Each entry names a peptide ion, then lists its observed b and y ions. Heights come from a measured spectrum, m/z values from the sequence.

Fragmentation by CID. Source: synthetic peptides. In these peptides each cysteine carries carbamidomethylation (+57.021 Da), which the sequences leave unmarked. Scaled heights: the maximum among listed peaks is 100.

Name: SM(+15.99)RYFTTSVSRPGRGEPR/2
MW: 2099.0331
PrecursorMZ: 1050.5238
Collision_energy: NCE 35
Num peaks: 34
401.21 5 y3
458.24 19 y4
545.26 1 b9++
554.24 3 b4
614.34 7 y5
671.36 1 y6
700.37 1 y13++
701.31 3 b5
743.86 1 b13++
768.41 30 y7
802.36 3 b6
850.42 23 b15++
855.44 13 y15++
903.40 14 b7
914.94 71 b16++
924.51 18 y8
933.49 14 y16++
963.47 69 b17++
990.43 15 b8
1007.01 64 y17++
1011.54 100 y9
1089.50 2 b9
1110.61 4 y10
1176.54 4 b10
1197.64 10 y11
1298.69 5 y12
1332.64 15 b11
1486.71 5 b13
1546.81 2 y14
1642.81 9 b14
1699.83 21 b15
1709.87 3 y15
1828.88 29 b16
1925.93 2 b17

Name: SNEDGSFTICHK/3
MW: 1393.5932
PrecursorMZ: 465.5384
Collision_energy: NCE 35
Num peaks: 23
147.11 1 y1
202.08 19 b2
222.60 1 y3++
279.15 1 y4++
284.17 1 y2
329.67 3 y5++
331.12 6 b3
403.20 5 y6++
444.20 10 y3
446.15 3 b4
475.23 39 y8++
503.17 1 b5
532.75 55 y9++
557.29 3 y4
590.21 1 b6
597.27 100 y10++
624.75 1 b11++
654.29 15 y11++
658.33 3 y5
737.27 1 b7
805.40 1 y6
838.32 1 b8
892.43 1 y7

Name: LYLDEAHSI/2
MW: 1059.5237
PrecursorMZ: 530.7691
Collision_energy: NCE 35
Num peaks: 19
214.12 1 y4++
219.13 2 y2
277.15 47 b2
356.19 4 y3
390.24 10 b3
392.70 4 y7++
421.71 1 b7++
427.23 8 y4
465.22 17 b8++
474.23 11 y8++
505.27 5 b4
556.27 8 y5
634.31 3 b5
671.30 33 y6
705.35 2 b6
784.38 100 y7
842.40 3 b7
929.44 3 b8
947.45 5 y8

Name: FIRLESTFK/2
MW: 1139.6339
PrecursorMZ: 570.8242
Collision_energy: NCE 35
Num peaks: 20
261.16 3 b2
294.18 21 y2
306.16 1 y5++
330.20 2 b5++
373.71 1 b6++
395.23 8 y3
417.26 11 b3
424.24 3 b7++
440.75 7 y7++
482.26 45 y4
497.29 8 y8++
530.34 7 b4
611.30 4 y5
659.39 62 b5
724.39 15 y6
746.42 12 b6
847.47 57 b7
880.49 8 y7
993.57 2 y8
994.54 100 b8

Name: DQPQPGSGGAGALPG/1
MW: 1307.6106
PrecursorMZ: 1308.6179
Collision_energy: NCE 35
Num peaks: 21
414.23 1 y5
469.20 1 b4
485.27 1 y6
542.29 1 y7
566.26 1 b5
599.31 1 y8
623.28 1 b6
686.35 1 y9
710.31 1 b7
743.37 1 y10
767.33 1 b8
824.35 1 b9
840.42 26 y11
895.39 4 b10
952.41 1 b11
968.48 1 y12
1023.45 15 b12
1065.53 40 y13
1136.53 100 b13
1193.59 1 y14
1233.59 1 b14

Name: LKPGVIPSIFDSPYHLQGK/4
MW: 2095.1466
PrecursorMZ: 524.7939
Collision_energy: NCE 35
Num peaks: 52
204.13 1 y2
242.19 6 b2
248.17 1 b5++
249.14 1 y6+++
281.49 1 y7+++
304.71 10 b6++
310.50 1 y8+++
332.19 1 y3
339.24 1 b3
348.84 1 y9+++
353.24 2 b7++
373.20 1 y6++
396.75 1 b8++
397.86 5 y10+++
421.73 2 y7++
435.56 2 y11+++
445.28 1 y4
453.29 3 b9++
464.57 1 y12+++
465.25 7 y8++
495.33 6 b5
496.92 100 y13+++
526.83 1 b10++
534.62 2 y14+++
551.30 1 b15+++
582.34 1 y5
584.34 1 b11++
586.65 1 y16+++
596.29 20 y10++
608.41 25 b6
619.00 36 y17+++
627.86 1 b12++
631.68 1 b17+++
650.69 1 b18+++
652.84 3 y11++
661.69 1 y18+++
676.38 1 b13++
696.35 6 y12++
705.47 1 b7
744.88 44 y13++
745.40 44 y6
757.92 1 b14++
792.50 1 b8
801.42 1 y14++
826.45 1 b15++
842.45 1 y7
850.95 1 y15++
879.46 1 y16++
905.58 1 b9
927.99 1 y17++
929.48 1 y8
1044.51 1 y9

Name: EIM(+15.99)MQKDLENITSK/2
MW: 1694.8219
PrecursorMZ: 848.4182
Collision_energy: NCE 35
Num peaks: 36
243.13 1 b2
335.19 30 y3
390.17 8 b3
446.70 1 b7++
448.28 9 y4
460.24 1 y8++
503.24 7 b8++
521.21 3 b4
524.29 1 y9++
562.32 33 y5
567.76 4 b9++
588.32 4 y10++
624.78 3 b10++
649.27 17 b5
653.84 5 y11++
681.33 7 b11++
691.36 21 y6
727.35 72 y12++
731.85 3 b12++
775.37 6 b13++
777.36 4 b6
783.90 43 y13++
804.45 41 y7
892.39 18 b7
919.47 50 y8
1005.47 8 b8
1047.57 100 y9
1134.52 16 b9
1175.63 18 y10
1248.56 5 b10
1306.67 21 y11
1361.64 12 b11
1453.70 3 y12
1462.69 5 b12
1549.72 4 b13
1566.79 1 y13

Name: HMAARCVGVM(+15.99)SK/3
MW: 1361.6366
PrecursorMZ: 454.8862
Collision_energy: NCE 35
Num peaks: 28
147.11 3 y1
170.58 1 b3++
191.09 1 y3++
206.09 1 b4++
234.14 4 y2
269.11 19 b2
269.14 19 y5++
284.14 4 b5++
318.67 1 y6++
340.14 3 b3
364.16 6 b6++
381.18 3 y3
413.69 8 b7++
480.25 2 y4
491.74 12 b9++
512.26 7 y9++
537.27 8 y5
547.78 100 y10++
565.26 17 b10++
567.28 4 b5
608.77 11 b11++
613.30 87 y11++
636.34 3 y6
727.31 1 b6
796.37 1 y7
826.38 1 b7
952.47 1 y8
982.47 1 b9

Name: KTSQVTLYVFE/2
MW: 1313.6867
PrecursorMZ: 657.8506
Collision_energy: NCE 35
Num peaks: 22
230.15 1 b2
295.13 51 y2
317.18 1 b3
323.18 1 b6++
394.20 10 y3
445.24 2 b4
461.26 2 b8++
510.79 10 b9++
544.31 20 b5
557.26 20 y4
584.32 39 b10++
645.36 7 b6
670.34 4 y5
758.44 26 b7
771.39 15 y6
870.46 3 y7
921.50 32 b8
998.52 1 y8
1020.57 100 b9
1085.55 1 y9
1167.64 16 b10
1186.60 1 y10